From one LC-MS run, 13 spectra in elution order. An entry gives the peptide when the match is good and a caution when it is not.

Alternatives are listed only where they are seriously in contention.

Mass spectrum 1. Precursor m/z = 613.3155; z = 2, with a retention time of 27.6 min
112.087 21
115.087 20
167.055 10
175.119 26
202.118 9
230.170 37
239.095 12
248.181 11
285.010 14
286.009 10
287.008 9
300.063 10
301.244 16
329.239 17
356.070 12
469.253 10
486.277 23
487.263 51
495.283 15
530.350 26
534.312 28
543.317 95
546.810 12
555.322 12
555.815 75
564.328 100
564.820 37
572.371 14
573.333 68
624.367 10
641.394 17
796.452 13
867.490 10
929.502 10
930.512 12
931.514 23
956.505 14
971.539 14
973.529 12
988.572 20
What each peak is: 175.119 y1; 487.263 y5; 329.239 b1; 572.371 b3; 469.253 y5-18; 641.394 b4-98; 301.244 a1; 564.328 precursor-98^2; 112.087 imm(R-17); 230.170 intact tag
Rank 1: [TMT6plex]-VSRS[Phospho]PGASR
Confidence: 0.90
Lower-ranked matches: [TMT6plex]-VSRSPGAS[Phospho]R (0.05)
Positional isomers that this scan does not fully resolve.
Modified residues: a TMT 6/10/11-plex tag on the N-terminus and phosphorylation on S4
Precursor error: -1.2 ppm
Observed mass: 1224.616 Da
Order not shown by the fragments: S2-R3, P5-S8

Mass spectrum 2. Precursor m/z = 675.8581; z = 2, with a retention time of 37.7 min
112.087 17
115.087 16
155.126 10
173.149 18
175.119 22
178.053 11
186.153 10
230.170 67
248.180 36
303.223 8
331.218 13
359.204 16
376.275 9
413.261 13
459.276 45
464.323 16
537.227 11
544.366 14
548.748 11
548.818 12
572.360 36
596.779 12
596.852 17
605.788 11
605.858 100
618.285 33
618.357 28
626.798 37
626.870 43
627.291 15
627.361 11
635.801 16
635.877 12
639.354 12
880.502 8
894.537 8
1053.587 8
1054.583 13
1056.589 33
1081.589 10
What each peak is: 175.119 y1; 359.204 y3; 331.218 b1; 459.276 b2; 572.360 b3; 413.261 b5^2; 894.537 b6-98; 303.223 a1; 544.366 a3; 626.870 precursor-98^2; 112.087 imm(R-17); 230.170 intact tag
Rank 1: [TMT6plex]-TQIPRS[Phospho]PSR
Confidence: 0.98
Modified residues: a TMT 6/10/11-plex tag on the N-terminus and phosphorylation on S6
Precursor error: -0.2 ppm
Observed mass: 1349.702 Da
Order not shown by the fragments: P4-R5, P7-S8

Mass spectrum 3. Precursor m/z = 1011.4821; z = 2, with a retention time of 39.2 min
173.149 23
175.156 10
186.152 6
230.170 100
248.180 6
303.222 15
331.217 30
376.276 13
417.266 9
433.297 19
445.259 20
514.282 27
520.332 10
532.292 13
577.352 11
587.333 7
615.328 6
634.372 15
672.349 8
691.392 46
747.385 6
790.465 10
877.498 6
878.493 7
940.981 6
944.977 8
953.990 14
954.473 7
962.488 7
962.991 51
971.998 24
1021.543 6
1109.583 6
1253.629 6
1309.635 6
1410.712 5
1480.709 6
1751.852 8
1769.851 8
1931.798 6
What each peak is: 376.276 y1; 433.297 y2; 520.332 y3; 577.352 y4; 634.372 y5; 691.392 y6; 790.465 y7; 877.498 y8; 1021.543 y10; 331.217 b1; 445.259 b2; 532.292 b3; 747.385 b6; 514.282 b3-18; 615.328 b4-18; 672.349 b5-18; 303.222 a1; 417.266 a2; 962.488 precursor-98^2; 230.170 intact tag; 878.493 y8 M+1
Rank 1: [TMT6plex]-TNSTGGS[Phospho]SGSSVGGGSGK[TMT6plex]
Confidence: 0.45
Lower-ranked matches: [TMT6plex]-TNSTGGSS[Phospho]GSSVGGGSGK[TMT6plex] (0.35); [TMT6plex]-TNST[Phospho]GGSSGSSVGGGSGK[TMT6plex] (0.10)
Positional isomers that this scan does not fully resolve.
Observed mass: 2020.950 Da

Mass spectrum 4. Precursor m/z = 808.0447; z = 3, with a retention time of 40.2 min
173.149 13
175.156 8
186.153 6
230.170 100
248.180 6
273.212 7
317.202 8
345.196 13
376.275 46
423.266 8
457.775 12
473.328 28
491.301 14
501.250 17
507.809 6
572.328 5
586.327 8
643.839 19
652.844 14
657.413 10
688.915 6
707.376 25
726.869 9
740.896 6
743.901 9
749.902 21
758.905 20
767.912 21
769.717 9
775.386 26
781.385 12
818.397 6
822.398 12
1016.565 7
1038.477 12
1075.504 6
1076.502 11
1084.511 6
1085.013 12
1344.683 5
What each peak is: 376.275 y1; 491.301 y2; 707.376 y4; 822.398 y5; 1038.477 y7; 317.202 b1; 423.266 b4^2; 457.775 b5-98^2; 586.327 b7-98^2; 643.839 b8-98^2; 775.386 precursor-98^3; 230.170 intact tag
Rank 1: [TMT6plex]-SGK[TMT6plex]NS[Phospho]QEDSEDSEDK[TMT6plex]
Confidence: 0.99
Modified residues: a TMT 6/10/11-plex tag on the N-terminus, a TMT 6/10/11-plex tag on K3, phosphorylation on S5 and a TMT 6/10/11-plex tag on K15
Precursor error: -1.3 ppm
Observed mass: 2421.112 Da
Order not shown by the fragments: G2-N4, S5-D8, S9-E10, S12-E13

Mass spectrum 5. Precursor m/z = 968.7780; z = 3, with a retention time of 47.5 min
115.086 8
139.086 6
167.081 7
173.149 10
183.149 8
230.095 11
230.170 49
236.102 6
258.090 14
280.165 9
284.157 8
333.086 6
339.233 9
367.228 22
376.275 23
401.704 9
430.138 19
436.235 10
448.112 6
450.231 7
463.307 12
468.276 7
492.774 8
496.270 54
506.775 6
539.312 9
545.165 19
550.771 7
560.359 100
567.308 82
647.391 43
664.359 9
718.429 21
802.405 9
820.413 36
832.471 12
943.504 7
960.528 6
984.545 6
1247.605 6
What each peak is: 376.275 y1; 463.307 y2; 560.359 y3; 647.391 y4; 718.429 y5; 832.471 y6; 960.528 y7; 1247.605 y10; 367.228 b1; 496.270 b2; 567.308 b3; 284.157 b3^2; 664.359 b4; 943.504 y7-17; 820.413 b6-98; 339.233 a1; 468.276 a2; 539.312 a3; 230.095 internal-PC[Carbamidomethyl]-28; 258.090 internal-PC[Carbamidomethyl]; 333.086 internal-C[Carbamidomethyl]GD; 430.138 internal-PC[Carbamidomethyl]GD; 448.112 internal-C[Carbamidomethyl]GDD; 545.165 internal-PC[Carbamidomethyl]GDD; 230.170 intact tag
Rank 1: [TMT6plex]-HEAPSS[Phospho]PISGQPC[Carbamidomethyl]GDDQNASPSK[TMT6plex]
Confidence: 0.75
Lower-ranked matches: [TMT6plex]-HEAPS[Phospho]SPISGQPC[Carbamidomethyl]GDDQNASPSK[TMT6plex] (0.15); [TMT6plex]-HEAPSSPIS[Phospho]GQPC[Carbamidomethyl]GDDQNASPSK[TMT6plex] (0.05)
Positional isomers that this scan does not fully resolve.
Observed mass: 2903.312 Da

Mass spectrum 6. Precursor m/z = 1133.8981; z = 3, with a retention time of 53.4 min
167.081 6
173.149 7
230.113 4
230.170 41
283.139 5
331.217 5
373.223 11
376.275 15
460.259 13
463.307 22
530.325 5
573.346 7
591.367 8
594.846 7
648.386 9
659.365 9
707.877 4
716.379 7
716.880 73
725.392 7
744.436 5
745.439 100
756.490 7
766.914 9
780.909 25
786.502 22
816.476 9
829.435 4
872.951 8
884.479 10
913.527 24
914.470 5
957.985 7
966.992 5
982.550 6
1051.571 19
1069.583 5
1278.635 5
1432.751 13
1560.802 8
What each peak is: 376.275 y1; 463.307 y2; 591.367 y3; 648.386 y4; 745.439 y5; 373.223 y5^2; 816.476 y6; 913.527 y7; 331.217 b1; 460.259 b2; 573.346 b3; 530.325 b5^2; 594.846 b6^2; 659.365 b7^2; 1432.751 b8; 716.880 b8^2; 1560.802 b9; 780.909 b9^2; 829.435 b10^2; 872.951 b11^2; 966.992 b13^2; 982.550 y8-98; 1069.583 y9-98; 707.877 b8-18^2; 914.470 b12-18^2; 957.985 b13-18^2; 230.113 internal-TQ; 283.139 internal-PGQ; 230.170 intact tag
Rank 1: [TMT6plex]-TEIK[TMT6plex]EEEDQPSTSATQSS[Phospho]PAPGQSK[TMT6plex]
Confidence: 0.90
Modified residues: a TMT 6/10/11-plex tag on the N-terminus, a TMT 6/10/11-plex tag on K4, phosphorylation on S18 and a TMT 6/10/11-plex tag on K25
Precursor error: +0.8 ppm
Observed mass: 3398.672 Da
Order not shown by the fragments: K4-E5, T12-S13, A14-S18

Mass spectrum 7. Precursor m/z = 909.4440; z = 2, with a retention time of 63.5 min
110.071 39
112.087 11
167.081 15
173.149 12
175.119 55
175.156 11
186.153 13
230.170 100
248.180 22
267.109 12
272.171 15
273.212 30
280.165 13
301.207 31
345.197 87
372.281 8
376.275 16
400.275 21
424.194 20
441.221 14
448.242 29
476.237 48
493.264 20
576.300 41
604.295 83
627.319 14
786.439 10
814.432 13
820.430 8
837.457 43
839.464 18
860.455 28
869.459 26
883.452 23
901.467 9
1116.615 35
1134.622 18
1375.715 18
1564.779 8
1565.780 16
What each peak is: 175.119 y1; 441.221 y3; 627.319 y5; 837.457 y7; 345.197 b1; 476.237 b2; 604.295 b3; 814.432 b5; 424.194 y3-17; 820.430 y7-17; 1116.615 y10-98; 1375.715 y12-98; 883.452 b6-98; 448.242 a2; 576.300 a3; 786.439 a5; 860.455 precursor-98^2; 267.109 internal-HE; 110.071 imm(H); 112.087 imm(R-17); 230.170 intact tag
Rank 1: [TMT6plex]-DMQPLS[Phospho]PISVHER
Confidence: 0.99
Modified residues: a TMT 6/10/11-plex tag on the N-terminus and phosphorylation on S6
Precursor error: -0.6 ppm
Observed mass: 1816.873 Da
Order not shown by the fragments: P4-L5, P7-I8, S9-V10, H11-E12

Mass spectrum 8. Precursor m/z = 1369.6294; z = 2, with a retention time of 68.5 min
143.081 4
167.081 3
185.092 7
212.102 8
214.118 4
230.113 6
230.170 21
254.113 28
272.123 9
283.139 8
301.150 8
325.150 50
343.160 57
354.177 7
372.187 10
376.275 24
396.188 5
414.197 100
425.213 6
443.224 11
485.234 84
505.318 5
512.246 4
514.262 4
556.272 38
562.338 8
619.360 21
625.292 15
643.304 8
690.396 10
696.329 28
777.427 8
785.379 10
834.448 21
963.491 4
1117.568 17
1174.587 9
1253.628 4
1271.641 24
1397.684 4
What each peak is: 376.275 y1; 505.318 y2; 562.338 y3; 619.360 y4; 690.396 y5; 777.427 y6; 834.448 y7; 963.491 y8; 1117.568 y10; 1174.587 y11; 1271.641 y12; 185.092 b2; 272.123 b3; 343.160 b4; 414.197 b5; 485.234 b6; 556.272 b7; 643.304 b8; 785.379 b10; 1253.628 y12-18; 1397.684 y14-98; 167.081 b2-18; 254.113 b3-18; 325.150 b4-18; 396.188 b5-18; 625.292 b8-18; 696.329 b9-18; 143.081 internal-AA; 212.102 internal-GPG; 214.118 internal-AAA; 230.113 internal-ASA; 301.150 internal-ASAA; 230.170 intact tag
Rank 1: [Acetyl]-AASAAAASAAAASAASGS[Phospho]PGPGEGSAGGEK[TMT6plex]
Confidence: 0.95
Modified residues: acetylation on the N-terminus, phosphorylation on S18 and a TMT 6/10/11-plex tag on K30
Precursor error: +1.7 ppm
Observed mass: 2737.244 Da
Order not shown by the fragments: A1-A2, A11-S18, P21-G22

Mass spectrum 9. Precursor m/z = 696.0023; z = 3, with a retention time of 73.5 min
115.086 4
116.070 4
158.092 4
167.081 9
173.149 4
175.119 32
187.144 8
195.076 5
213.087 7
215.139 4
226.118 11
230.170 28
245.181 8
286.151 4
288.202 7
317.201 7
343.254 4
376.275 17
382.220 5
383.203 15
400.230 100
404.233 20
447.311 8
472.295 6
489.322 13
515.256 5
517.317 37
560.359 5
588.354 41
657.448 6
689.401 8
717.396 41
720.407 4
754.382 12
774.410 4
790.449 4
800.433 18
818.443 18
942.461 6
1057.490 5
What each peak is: 175.119 y1; 400.230 y3; 515.256 y4; 317.201 b1; 404.233 b2; 517.317 b3; 588.354 b4; 717.396 b5; 818.443 b6; 158.092 y1-17; 286.151 y2-17; 382.220 y3-18; 383.203 y3-17; 754.382 y7-98; 942.461 y9-98; 1057.490 y10-98; 800.433 b6-18; 489.322 a3; 560.359 a4; 689.401 a5; 790.449 a6; 187.144 internal-TL-28; 213.087 internal-DP; 215.139 internal-TL; 226.118 internal-PQ; 230.170 intact tag
Rank 1: [TMT6plex]-SSLAETLDSTGS[Phospho]LDPQR
Confidence: 0.85
Lower-ranked matches: [TMT6plex]-SSLAETLDS[Phospho]TGSLDPQR (0.10); [TMT6plex]-SSLAETLDST[Phospho]GSLDPQR (0.05)
Positional isomers that this scan does not fully resolve.
Modified residues: a TMT 6/10/11-plex tag on the N-terminus and phosphorylation on S12
Precursor error: +1.0 ppm
Observed mass: 2084.985 Da
Order not shown by the fragments: L7-L13, P15-Q16

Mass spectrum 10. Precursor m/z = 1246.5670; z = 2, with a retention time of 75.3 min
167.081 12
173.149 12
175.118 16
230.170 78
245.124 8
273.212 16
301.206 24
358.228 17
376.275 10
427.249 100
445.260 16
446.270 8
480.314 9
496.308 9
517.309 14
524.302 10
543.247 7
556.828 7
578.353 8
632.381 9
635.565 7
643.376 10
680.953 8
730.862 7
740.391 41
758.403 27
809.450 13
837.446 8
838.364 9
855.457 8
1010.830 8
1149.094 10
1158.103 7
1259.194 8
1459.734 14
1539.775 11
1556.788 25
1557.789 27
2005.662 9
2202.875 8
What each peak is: 175.118 y1; 446.270 y4; 517.309 y5; 1459.734 y15; 1556.788 y16; 301.206 b1; 358.228 b2; 245.124 y2-17; 427.249 b3-98; 524.302 b4-98; 838.364 b6-98; 273.212 a1; 230.170 intact tag; 1557.789 y16 M+1
Rank 1: [TMT6plex]-AGS[Phospho]PFS[Phospho]PPPSSSSLTGEAAISR
Confidence: 0.75
Observed mass: 2491.119 Da

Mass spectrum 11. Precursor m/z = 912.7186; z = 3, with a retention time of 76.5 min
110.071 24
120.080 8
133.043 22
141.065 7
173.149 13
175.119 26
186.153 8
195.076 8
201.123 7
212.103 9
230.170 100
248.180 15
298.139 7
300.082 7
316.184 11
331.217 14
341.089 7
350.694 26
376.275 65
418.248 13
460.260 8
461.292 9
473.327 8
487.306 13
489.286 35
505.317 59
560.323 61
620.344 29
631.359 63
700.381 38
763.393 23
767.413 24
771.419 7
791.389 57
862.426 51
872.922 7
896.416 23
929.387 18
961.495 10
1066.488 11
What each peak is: 376.275 y1; 505.317 y2; 620.344 y3; 767.413 y4; 331.217 b1; 418.248 b2; 489.286 b3; 560.323 b4; 631.359 b5; 791.389 b6; 862.426 b7; 961.495 b8; 487.306 y2-18; 1066.488 y7-98; 461.292 a3; 763.393 a6; 201.123 internal-LS; 120.080 imm(F); 133.043 imm(C(cam)); 230.170 intact tag
Rank 1: [TMT6plex]-TSAAAC[Carbamidomethyl]AVT[Phospho]DLSDDS[Phospho]DFDEK[TMT6plex]
Confidence: 0.55
Lower-ranked matches: [TMT6plex]-TSAAAC[Carbamidomethyl]AVTDLS[Phospho]DDS[Phospho]DFDEK[TMT6plex] (0.20); [TMT6plex]-TSAAAC[Carbamidomethyl]AVT[Phospho]DLS[Phospho]DDSDFDEK[TMT6plex] (0.20)
Positional isomers that this scan does not fully resolve.
Observed mass: 2735.134 Da

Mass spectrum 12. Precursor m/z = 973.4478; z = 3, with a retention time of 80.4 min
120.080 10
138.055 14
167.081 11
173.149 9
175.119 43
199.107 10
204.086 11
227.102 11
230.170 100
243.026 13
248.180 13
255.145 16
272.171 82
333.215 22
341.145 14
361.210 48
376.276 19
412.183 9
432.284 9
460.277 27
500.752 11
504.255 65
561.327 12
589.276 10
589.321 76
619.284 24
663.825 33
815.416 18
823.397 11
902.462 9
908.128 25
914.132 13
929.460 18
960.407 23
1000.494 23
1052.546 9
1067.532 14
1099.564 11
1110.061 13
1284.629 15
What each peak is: 175.119 y1; 272.171 y2; 361.210 b1; 460.277 b2; 589.321 b3; 815.416 b5; 929.460 b6; 1000.494 b7; 1099.564 b8; 255.145 y2-17; 504.255 y4-98; 619.284 y5-98; 960.407 y8-98; 663.825 y11-98^2; 1052.546 b17-98^2; 1110.061 b18-98^2; 333.215 a1; 432.284 a2; 561.327 a3; 199.107 internal-EP-28; 227.102 internal-EP; 341.145 internal-PEN; 412.183 internal-PENA; 230.170 intact tag
Rank 1: [TMT6plex]-MVEPENAVTIT[Phospho]PLRPEDDYS[Phospho]PR
Confidence: 0.75
Lower-ranked matches: [TMT6plex]-MVEPENAVT[Phospho]ITPLRPEDDYS[Phospho]PR (0.20)
Positional isomers that this scan does not fully resolve.
Observed mass: 2917.322 Da

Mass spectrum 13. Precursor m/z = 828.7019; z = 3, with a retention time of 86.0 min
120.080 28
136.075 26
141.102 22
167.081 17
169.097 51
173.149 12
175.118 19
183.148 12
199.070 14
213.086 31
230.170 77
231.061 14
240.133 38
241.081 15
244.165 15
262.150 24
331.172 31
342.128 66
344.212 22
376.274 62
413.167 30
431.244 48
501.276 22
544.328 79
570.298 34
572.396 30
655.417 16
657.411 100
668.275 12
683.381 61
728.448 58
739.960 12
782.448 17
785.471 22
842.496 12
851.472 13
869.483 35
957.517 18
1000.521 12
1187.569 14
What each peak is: 175.118 y1; 262.150 y2; 344.212 b1; 431.244 b2; 544.328 b3; 657.411 b4; 728.448 b5; 785.471 b6; 842.496 b7; 957.517 b8; 1187.569 b10; 331.172 y3-98; 501.276 y5-98; 668.275 y6-98; 230.170 intact tag
Rank 1: [TMT6plex]-NSLLAGGDDDTMSVIS[Phospho]GIS[Phospho]SR
Confidence: 0.85
Lower-ranked matches: [TMT6plex]-NSLLAGGDDDTMSVIS[Phospho]GISS[Phospho]R (0.10)
Positional isomers that this scan does not fully resolve.
Modified residues: a TMT 6/10/11-plex tag on the N-terminus, phosphorylation on S16 and phosphorylation on S19
Precursor error: -0.7 ppm
Observed mass: 2483.084 Da
Order not shown by the fragments: T11-S19

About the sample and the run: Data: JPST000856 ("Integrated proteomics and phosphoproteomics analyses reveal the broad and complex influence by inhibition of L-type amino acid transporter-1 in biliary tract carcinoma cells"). Sample source (organism): Homo sapiens. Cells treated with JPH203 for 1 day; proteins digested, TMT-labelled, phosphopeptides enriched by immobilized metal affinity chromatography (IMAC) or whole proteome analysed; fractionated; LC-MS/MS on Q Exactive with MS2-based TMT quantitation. Sample conditions: strain: HuCCT1; material: biliary tract cancer cells; extract: IMAC phosphopeptide enrichment. enzyme=trypsin. Acquired on Q Exactive.